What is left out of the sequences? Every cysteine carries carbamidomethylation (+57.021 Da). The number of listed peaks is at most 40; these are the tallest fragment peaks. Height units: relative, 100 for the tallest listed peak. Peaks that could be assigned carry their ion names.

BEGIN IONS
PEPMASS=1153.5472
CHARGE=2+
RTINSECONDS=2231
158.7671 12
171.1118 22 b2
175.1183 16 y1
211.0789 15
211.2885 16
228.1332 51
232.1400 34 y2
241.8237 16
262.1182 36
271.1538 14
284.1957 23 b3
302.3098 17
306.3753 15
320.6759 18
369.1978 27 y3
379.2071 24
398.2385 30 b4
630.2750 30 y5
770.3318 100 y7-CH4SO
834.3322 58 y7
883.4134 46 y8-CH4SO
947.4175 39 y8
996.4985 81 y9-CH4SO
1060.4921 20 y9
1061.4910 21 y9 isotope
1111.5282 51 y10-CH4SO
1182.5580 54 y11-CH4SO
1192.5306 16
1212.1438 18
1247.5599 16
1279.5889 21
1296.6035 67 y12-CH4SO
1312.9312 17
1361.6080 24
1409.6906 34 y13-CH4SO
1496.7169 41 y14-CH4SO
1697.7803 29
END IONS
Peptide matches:
#1 GIINFSNSINADIIGM(ox)CTHGR (99%)
Calculated mass: 2305.0943 Da
Precursor mass error: -6.3 ppm
Explained intensity: 68%
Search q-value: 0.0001
Organism: Flavobacterium johnsoniae
Precursor neutral mass: 2305.080 Da
Order not shown by the fragments: G1-I2, F5-D12, G15-M16, C17-T18

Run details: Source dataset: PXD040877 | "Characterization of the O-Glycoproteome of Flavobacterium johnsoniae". Organism of origin: Flavobacterium johnsoniae UW101. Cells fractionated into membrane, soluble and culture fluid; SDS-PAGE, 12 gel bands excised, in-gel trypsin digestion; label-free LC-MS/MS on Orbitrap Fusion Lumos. Recorded for this sample: strain: UW101; material: soluble fraction; extract: SDS-PAGE gel bands, trypsin digest. Protease used: trypsin. The peptides were measured on Orbitrap Fusion Lumos.